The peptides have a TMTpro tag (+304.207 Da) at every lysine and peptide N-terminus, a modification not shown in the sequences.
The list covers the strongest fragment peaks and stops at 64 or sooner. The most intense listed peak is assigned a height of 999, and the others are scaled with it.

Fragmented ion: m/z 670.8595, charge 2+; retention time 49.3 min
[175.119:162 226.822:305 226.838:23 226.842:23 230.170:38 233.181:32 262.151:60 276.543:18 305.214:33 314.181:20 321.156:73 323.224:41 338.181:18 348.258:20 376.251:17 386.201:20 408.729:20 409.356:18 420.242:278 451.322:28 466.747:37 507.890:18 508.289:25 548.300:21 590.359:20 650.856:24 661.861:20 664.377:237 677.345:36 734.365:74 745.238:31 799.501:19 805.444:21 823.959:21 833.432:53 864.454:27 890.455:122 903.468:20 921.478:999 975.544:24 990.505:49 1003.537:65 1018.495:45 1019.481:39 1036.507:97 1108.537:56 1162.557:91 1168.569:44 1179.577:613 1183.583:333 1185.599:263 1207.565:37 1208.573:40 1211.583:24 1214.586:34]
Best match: N(+0.98)GAEGVGLYR (0.99)
Mods: deamidation on N1
Formula: C52[13C]7H94N14[15N]2O19
Calculated monoisotopic mass: 1339.7057 Da
Precursor error: -0.9 ppm
Cleavages seen: 9 of 9
Observed mass: 1339.704 Da
Stretches of unproven order: none
Peak identities:
m/z 175.119: y(1)
m/z 338.181: y(2)
m/z 508.289: y(4)
m/z 664.377: y(6)
m/z 864.454: y(8)
m/z 921.478: y(9)
m/z 420.242: b(1)
m/z 548.300: b(3)
m/z 677.345: b(4)
m/z 734.365: b(5)
m/z 833.432: b(6)
m/z 890.455: b(7)
m/z 1003.537: b(8)
m/z 321.156: y(2)-NH3
m/z 903.468: y(9)-H2O
m/z 805.444: a(6)
m/z 975.544: a(8)
m/z 661.861: parent-H2O^2
m/z 305.214: intact tag

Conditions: Protein cleavage by trypsin. Acquisition was done on Orbitrap Fusion Lumos.